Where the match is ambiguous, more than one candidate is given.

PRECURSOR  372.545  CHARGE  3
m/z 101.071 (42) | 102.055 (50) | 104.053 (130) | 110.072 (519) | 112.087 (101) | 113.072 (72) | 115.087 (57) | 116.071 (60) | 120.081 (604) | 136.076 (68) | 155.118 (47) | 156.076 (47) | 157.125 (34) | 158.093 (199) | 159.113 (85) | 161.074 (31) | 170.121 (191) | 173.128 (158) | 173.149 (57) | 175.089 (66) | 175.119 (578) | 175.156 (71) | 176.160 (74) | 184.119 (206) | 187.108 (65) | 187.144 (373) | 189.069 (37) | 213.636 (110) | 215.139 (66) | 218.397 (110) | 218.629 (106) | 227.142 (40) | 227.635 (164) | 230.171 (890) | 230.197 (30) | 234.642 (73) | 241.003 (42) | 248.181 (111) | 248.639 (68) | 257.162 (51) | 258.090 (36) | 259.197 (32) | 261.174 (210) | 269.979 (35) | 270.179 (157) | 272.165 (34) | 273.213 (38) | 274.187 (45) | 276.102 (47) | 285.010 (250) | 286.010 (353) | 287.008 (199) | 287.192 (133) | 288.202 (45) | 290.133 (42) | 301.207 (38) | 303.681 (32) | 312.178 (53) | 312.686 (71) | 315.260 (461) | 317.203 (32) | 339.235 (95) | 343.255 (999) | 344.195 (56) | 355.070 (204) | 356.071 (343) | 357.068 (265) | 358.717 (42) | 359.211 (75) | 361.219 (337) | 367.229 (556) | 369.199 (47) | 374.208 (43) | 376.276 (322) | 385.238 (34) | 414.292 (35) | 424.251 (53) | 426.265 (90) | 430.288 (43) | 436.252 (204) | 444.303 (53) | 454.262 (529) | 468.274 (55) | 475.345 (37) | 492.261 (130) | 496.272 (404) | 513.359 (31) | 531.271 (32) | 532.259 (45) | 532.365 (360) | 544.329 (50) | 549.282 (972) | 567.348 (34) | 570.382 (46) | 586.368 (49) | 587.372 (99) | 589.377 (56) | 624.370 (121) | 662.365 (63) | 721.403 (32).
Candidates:
- [+229.1629]-HSLGMSVR: 99%
PTMs: a TMT 6/10/11-plex tag on the N-terminus | Calculated monoisotopic mass: 1114.6120 Da | Matched intensity: 42% | Backbone bonds with an ion: 7 of 7 | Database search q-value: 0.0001 | Taxon: Rattus norvegicus | Neutral mass: 1114.613 Da | Residues the ladder does not order: none
Labelled peaks: y1 175.119 | y2 274.187 | y3 361.219 | y4 492.261 | y5 549.282 | y6 662.365 | b1 367.229 | b1²⁺ 184.119 | b2 454.262 | b2²⁺ 227.635 | b3 567.348 | b4 624.370 | b4²⁺ 312.686 | y1-NH3 158.093 | y2-NH3 257.162 | y3-NH3 344.195 | y5-H2O 531.271 | y5-NH3 532.259 | b2-H2O 436.252 | b2-H2O²⁺ 218.629 | b4-H2O²⁺ 303.681 | b5-H2O²⁺ 369.199 | a1 339.235 | a2 426.265 | GMS-H2O internal 258.090 | GMS internal 276.102 | imm. M 104.053 | imm. H 110.072 | imm. R-NH3 112.087 | tag ion 230.171

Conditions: Sample species: Rattus norvegicus. Recorded for this sample: material: adenohypophysis; multiplexed conditions: negative control and GnRH (gonadorelin) treated. Cleaved with trypsin. Acquisition details: instrument Q Exactive HF, fragmentation HCD.